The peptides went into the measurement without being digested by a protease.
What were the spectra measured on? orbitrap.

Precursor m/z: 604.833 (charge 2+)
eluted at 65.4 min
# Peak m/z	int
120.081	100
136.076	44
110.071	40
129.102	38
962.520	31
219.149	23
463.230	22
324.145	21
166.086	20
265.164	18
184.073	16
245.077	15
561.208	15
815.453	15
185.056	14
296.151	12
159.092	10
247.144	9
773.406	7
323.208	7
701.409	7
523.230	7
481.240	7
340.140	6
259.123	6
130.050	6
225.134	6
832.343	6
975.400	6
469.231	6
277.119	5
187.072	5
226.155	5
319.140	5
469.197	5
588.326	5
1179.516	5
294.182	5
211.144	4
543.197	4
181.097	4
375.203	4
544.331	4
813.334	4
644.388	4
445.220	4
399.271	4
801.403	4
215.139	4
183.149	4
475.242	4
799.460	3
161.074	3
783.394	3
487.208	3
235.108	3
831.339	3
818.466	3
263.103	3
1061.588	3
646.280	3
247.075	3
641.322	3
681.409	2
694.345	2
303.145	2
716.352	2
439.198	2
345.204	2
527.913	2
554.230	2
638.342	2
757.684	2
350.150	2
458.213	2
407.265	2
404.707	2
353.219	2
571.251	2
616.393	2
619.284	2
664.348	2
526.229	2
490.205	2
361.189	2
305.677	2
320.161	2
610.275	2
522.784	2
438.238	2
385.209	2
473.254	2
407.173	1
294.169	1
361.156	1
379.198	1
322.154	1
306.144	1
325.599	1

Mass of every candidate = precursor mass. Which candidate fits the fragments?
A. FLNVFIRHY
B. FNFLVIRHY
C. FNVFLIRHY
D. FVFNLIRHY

Candidate D.

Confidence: 99%
Peaks accounted for:
y2 319.14
y3 475.24
y4 588.33
y5 701.41
y6 815.45
y7 962.52
y8 1061.59
b2 247.14
y3-NH3 458.21
y7-NH3^2 473.25
y8-NH3^2 522.78
a2 219.15
internal VFN 361.19
internal FNL 375.20
H immonium 110.07
F immonium 120.08
Y immonium 136.08